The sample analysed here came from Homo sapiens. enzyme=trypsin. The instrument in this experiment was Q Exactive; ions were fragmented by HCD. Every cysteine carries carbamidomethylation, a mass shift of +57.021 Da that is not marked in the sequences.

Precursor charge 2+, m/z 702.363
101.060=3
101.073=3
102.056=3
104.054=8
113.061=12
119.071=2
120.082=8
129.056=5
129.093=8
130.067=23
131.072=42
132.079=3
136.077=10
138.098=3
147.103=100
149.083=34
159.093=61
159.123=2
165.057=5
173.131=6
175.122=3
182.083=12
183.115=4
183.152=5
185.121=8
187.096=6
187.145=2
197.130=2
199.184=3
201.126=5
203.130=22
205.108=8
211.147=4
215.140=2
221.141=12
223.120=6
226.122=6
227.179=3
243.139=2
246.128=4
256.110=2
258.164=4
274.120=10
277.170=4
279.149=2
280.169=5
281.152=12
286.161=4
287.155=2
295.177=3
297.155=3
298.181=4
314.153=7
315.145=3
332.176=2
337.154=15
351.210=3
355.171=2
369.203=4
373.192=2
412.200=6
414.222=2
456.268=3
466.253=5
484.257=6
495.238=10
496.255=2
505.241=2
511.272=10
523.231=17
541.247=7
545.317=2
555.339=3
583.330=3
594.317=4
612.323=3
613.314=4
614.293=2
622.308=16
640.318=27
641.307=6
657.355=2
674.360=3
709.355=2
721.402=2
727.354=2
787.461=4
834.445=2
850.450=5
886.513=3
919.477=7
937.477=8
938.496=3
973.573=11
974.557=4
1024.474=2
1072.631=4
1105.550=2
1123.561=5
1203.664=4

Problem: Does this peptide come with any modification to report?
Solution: No, nothing to report.

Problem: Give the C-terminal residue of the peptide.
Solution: The residue is tyrosine (Y).

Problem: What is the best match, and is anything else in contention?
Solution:
- EPQWVPISWVY (99%)

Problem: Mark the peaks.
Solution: y1 (182.083) | y2 (281.152) | b3 (355.171) | b4 (541.247) | b5 (640.318) | b7 (850.450) | b8 (937.477) | b9 (1123.561) | b3-H2O (337.154) | b4-H2O (523.231) | b5-H2O (622.308) | b8-H2O (919.477) | b9-H2O (1105.550) | a1 (102.056) | a5 (612.323) | PIS-H2O internal (280.169) | PIS internal (298.181) | SWV internal (373.192) | PQW internal (412.200) | PISW internal (484.257) | PQWV internal (511.272) | PISWV internal (583.330) | imm Q (101.073) | imm Y (136.077) | imm W (159.093)